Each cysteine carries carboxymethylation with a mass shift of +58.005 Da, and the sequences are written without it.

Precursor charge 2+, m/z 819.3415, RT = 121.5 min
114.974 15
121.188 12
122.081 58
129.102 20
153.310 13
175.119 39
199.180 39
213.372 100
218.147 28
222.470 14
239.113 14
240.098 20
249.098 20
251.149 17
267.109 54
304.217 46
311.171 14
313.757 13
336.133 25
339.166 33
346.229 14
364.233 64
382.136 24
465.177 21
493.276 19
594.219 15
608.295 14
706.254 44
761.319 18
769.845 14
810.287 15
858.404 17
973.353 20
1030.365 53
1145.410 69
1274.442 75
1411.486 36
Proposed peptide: IIHEDGYSEEECR (secure)
Modified residues: only the fixed ones
Molecular formula: C67H100N18O28S
Mass error: +0.6 ppm
Cleavages seen: 10 of 12
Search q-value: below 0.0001
Residues whose order the peaks leave open: S8-E9
Interpreted peaks: y1 = 175.12, a2 = 199.18, int. HE-28 = 239.11, int. HE-18 = 249.10, int. IH = 251.15, int. HE = 267.11, y2 = 336.13, b3-18 = 346.23, b3 = 364.23, int. HED = 382.14, y3 = 465.18, b4 = 493.28, y4 = 594.22, b5 = 608.30, y11^2+ = 706.25, y6 = 810.29, y7 = 973.35, y8 = 1030.37, y9 = 1145.41, y10 = 1274.44, y11 = 1411.49

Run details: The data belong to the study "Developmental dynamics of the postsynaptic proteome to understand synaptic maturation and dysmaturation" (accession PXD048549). Organisms in this study: Callithrix jacchus and Mus musculus. Recorded for this sample: health: normal; time: adult; extract: postsynaptic density fraction. Peptides were generated by digestion with trypsin. Spectra from Q Exactive HF-X, fragmentation method HCD.